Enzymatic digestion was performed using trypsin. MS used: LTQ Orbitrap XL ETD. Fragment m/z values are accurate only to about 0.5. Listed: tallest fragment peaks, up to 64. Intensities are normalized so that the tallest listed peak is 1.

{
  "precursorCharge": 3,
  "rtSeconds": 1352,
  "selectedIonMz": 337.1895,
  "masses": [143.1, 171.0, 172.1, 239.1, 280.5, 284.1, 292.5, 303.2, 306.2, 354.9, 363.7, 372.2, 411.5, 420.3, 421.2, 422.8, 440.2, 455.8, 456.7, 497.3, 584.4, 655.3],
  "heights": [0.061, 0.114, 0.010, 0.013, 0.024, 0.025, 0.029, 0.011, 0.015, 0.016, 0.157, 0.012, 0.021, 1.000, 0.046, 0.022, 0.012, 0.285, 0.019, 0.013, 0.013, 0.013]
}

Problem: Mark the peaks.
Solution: 143.1 is a2, 171.0 is b2, 280.5 is y8^3, 284.1 is b3, 292.5 is y5^2, 363.7 is y7^2, 420.3 is y8^2, 455.8 is y9^2, 655.3 is y6

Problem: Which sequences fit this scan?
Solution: VALAASGHQR (0.99)

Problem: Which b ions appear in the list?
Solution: b2 and b3.